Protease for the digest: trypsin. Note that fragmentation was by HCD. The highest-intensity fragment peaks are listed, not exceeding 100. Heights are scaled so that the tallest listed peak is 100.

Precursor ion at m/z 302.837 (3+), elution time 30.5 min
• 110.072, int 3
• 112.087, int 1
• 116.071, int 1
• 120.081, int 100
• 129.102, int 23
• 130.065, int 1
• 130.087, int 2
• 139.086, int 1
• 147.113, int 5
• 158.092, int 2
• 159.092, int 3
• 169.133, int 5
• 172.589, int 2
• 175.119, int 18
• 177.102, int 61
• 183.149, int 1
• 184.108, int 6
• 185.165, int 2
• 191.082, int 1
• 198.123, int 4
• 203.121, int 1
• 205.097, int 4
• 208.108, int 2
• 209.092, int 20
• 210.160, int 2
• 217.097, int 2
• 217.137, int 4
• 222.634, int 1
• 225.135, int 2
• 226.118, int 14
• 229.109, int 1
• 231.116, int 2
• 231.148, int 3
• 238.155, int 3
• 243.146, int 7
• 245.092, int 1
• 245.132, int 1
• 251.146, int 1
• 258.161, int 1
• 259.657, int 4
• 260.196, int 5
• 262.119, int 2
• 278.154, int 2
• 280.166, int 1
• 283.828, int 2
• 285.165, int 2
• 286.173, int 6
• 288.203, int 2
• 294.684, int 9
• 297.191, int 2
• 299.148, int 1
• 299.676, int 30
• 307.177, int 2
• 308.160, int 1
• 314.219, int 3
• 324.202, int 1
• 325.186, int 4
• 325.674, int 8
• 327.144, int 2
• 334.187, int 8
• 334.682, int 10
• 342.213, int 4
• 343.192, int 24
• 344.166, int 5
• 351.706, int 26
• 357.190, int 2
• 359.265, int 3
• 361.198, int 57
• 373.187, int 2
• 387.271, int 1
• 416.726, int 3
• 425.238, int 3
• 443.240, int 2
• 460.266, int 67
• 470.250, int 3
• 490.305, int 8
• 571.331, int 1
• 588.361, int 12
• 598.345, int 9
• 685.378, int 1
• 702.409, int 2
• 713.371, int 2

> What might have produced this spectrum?
1) GFNKVWR (firm, 99%)

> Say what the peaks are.
112.087 -> Imm-R-NH3; 120.081 -> Imm-F; 158.092 -> y1-NH3; 159.092 -> Imm-W; 172.589 -> y2-NH3++; 175.119 -> y1; 177.102 -> a2; 205.097 -> b2; 243.146 -> int. NK; 262.119 -> int. FN; 283.828 -> y6+++; 286.173 -> y4-NH3++; 294.684 -> y4++; 342.213 -> int. NKV; 343.192 -> y5-NH3++; 351.706 -> y5++; 361.198 -> y2; 416.726 -> y6-NH3++; 425.238 -> y6++; 443.240 -> y3-NH3; 460.266 -> y3; 571.331 -> y4-NH3; 588.361 -> y4; 685.378 -> y5-NH3; 702.409 -> y5